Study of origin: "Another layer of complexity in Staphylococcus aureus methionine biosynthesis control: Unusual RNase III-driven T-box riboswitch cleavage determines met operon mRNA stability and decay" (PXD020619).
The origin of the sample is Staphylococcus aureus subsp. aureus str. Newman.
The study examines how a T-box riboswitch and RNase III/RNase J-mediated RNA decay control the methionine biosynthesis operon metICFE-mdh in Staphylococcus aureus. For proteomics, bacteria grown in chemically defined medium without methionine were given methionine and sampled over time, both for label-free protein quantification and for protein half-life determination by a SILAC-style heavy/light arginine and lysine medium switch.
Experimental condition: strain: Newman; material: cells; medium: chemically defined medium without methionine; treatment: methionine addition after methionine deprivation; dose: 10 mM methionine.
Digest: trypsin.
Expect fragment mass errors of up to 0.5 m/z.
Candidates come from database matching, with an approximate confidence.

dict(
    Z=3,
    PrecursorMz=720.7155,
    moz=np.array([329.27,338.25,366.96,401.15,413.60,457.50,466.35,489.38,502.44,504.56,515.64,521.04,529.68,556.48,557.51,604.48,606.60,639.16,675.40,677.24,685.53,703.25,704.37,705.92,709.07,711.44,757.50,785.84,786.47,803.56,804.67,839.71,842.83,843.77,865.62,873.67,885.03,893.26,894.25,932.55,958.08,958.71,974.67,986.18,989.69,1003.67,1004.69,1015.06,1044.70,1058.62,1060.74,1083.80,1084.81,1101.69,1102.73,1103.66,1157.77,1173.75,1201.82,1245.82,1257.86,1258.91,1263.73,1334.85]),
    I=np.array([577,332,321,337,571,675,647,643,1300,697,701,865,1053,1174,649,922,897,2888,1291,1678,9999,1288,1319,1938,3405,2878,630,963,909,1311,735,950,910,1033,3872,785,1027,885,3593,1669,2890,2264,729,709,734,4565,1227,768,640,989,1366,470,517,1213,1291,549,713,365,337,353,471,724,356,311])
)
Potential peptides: {"MNKTD(cam)LINAVAEQADLTKK": 0.35, "MNK(cam)TDLINAVAEQADLTKK": 0.20, "(cam)-MNKTDLINAVAEQADLTKK": 0.15, "anything else": 0.30}
Positional isomers that this scan does not fully resolve.
Annotation (best match): 338.25 -> y6^2; 489.38 -> y4; 502.44 -> y9^2; 521.04 -> b9-H2O^2; 529.68 -> b9^2; 604.48 -> y5; 639.16 -> y17^3; 675.40 -> y6; 677.24 -> y18^3; 757.50 -> y14^2; 786.47 -> y7-NH3; 803.56 -> y7; 804.67 -> y7 iso1; 843.77 -> y15^2; 873.67 -> b7; 893.26 -> b16^2; 894.25 -> y16^2; 932.55 -> y8; 958.08 -> y17^2; 1003.67 -> y9; 1004.69 -> y9 iso1; 1015.06 -> y18^2; 1058.62 -> b9; 1102.73 -> y10; 1103.66 -> y10 iso1; 1157.77 -> b10; 1173.75 -> y11